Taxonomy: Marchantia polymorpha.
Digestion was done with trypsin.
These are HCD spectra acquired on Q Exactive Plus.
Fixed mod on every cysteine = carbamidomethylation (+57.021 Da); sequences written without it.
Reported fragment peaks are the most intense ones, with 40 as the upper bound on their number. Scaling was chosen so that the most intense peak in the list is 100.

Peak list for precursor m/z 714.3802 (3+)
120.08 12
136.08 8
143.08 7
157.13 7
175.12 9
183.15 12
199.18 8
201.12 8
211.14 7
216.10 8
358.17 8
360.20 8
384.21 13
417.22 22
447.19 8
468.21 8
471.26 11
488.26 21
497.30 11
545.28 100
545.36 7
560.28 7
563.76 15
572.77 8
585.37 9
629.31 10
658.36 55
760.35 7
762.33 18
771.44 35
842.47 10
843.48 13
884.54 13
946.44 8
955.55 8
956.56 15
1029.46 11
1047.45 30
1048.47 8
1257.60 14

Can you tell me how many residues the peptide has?
Length: 21 residues.

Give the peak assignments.
175.12 = y1; 360.20 = y3; 417.22 = y4; 488.26 = y5; 545.28 = y6; 658.36 = y7; 771.44 = y8; 884.54 = y9; 447.19 = b4; 560.28 = b5; 760.35 = b7; 1047.45 = b10; 1257.60 = b12; 1029.46 = b10-H2O; 157.13 = a2; 143.08 = internal AA; 183.15 = internal PL-CO; 211.14 = internal PL

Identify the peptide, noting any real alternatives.
#1 AIDM[Oxidation]IEAADTPLLLIGAGANR, firm, 99%

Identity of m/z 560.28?
m/z 560.28 is due to b5, that is, the first 5 residues (AIDMI), charge 1+.

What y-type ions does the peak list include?
y1, y3, y4, y5, y6, y7, y8 and y9.

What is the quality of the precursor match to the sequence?
The deviation from the calculated m/z of 714.3805 is -0.5 ppm.